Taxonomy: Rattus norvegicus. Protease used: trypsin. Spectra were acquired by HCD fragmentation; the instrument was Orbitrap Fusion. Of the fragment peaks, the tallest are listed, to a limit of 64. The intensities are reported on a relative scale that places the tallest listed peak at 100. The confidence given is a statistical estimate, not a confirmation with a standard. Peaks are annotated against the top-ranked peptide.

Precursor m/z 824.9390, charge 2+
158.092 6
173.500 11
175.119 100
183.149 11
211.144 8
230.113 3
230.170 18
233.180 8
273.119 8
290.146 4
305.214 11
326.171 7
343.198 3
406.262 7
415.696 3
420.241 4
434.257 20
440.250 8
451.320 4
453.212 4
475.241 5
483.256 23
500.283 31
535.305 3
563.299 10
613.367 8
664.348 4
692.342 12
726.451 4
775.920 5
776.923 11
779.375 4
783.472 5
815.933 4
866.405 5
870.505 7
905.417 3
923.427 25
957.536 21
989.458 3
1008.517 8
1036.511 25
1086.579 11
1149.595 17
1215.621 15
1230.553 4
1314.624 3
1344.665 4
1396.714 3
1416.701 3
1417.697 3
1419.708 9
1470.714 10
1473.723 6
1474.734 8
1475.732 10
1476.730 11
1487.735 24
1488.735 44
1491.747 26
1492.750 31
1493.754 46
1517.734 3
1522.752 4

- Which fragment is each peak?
  - 175.119: y(1)+
- 290.146: y(2)+
- 500.283: y(4)+
- 613.367: y(5)+
- 726.451: y(6)+
- 783.472: y(7)+
- 870.505: y(8)+
- 957.536: y(9)+
- 1086.579: y(10)+
- 1215.621: y(11)+
- 434.257: b(1)+
- 563.299: b(2)+
- 692.342: b(3)+
- 779.375: b(4)+
- 866.405: b(5)+
- 923.427: b(6)+
- 1036.511: b(7)+
- 1149.595: b(8)+
- 158.092: y(1)-NH3+
- 273.119: y(2)-NH3+
- 483.256: y(4)-NH3+
- 905.417: b(6)-H2O+
- 406.262: a(1)+
- 535.305: a(2)+
- 664.348: a(3)+
- 1008.517: a(7)+
- 815.933: parent-H2O++
- 183.149: internal LP-CO
- 211.144: internal LP
- 326.171: internal PID
- 305.214: whole tag

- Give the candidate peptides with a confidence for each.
  - (+304.21)-EEESSGLLPIDR (99%)

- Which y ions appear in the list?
  y1, y2, y4, y5, y6, y7, y8, y9, y10 and y11.